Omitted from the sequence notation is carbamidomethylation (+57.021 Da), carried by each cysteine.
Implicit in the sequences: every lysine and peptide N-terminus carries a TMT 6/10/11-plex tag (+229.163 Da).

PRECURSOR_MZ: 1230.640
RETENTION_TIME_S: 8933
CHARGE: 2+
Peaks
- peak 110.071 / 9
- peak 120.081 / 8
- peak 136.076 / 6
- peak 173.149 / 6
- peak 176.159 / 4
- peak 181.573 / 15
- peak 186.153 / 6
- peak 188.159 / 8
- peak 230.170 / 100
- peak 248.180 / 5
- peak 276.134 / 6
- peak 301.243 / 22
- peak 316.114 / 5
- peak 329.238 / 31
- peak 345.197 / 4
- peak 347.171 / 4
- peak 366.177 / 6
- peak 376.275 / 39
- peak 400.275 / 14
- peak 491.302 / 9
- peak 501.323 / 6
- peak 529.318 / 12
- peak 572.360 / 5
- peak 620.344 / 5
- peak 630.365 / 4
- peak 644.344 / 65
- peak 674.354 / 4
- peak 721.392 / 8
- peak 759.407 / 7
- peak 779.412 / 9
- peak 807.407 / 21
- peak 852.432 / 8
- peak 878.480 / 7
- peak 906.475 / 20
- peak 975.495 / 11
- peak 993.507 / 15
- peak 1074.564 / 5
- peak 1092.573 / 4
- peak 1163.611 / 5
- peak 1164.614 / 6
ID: VAEDYVSVAAFQVMTEDK (high, 99%)
Formula: C104[13C]8H176N22[15N]2O35S; Calculated mass: 2459.2660 Da; Explained intensity: 84%; Protein: Ras-related protein Rab-24 (Rab24, P35290); Residues: 168-185
Annotated peaks:
* 376.275 = y1 +K
* 491.302 = y2 +D
* 620.344 = y3 +E
* 721.392 = y4 +T
* 852.432 = y5 +M
* 329.238 = b1 +V
* 400.275 = b2 +A
* 529.318 = b3 +E
* 644.344 = b4 +D
* 807.407 = b5 +Y
* 906.475 = b6 +V
* 993.507 = b7 +S
* 1092.573 = b8 +V
* 1163.611 = b9 +A
* 975.495 = b7-18
* 1074.564 = b8-18
* 301.243 = a1
* 501.323 = a3
* 779.412 = a5
* 878.480 = a6
* 276.134 = internal-FQ
* 316.114 = internal-AED
* 347.171 = internal-AFQ
* 120.081 = Imm-F
* 136.076 = Imm-Y
* 230.170 = intact tag
* 1164.614 = b9 M+1

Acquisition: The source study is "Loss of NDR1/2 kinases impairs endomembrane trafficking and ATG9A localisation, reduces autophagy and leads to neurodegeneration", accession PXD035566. The material is from Mus musculus. The sample: strain: C57BL/6J background; material: hippocampus; time: postnatal day 20; extract: total proteome (phospho-enrichment flow-through), high-pH reversed-phase fraction; tmt mix: 5 control and 5 Ndr1/2 double knockout hippocampi; fraction: high-pH fraction 4. Cleavage enzyme: trypsin. Peptides were fragmented with HCD and the spectra were recorded on Orbitrap Eclipse.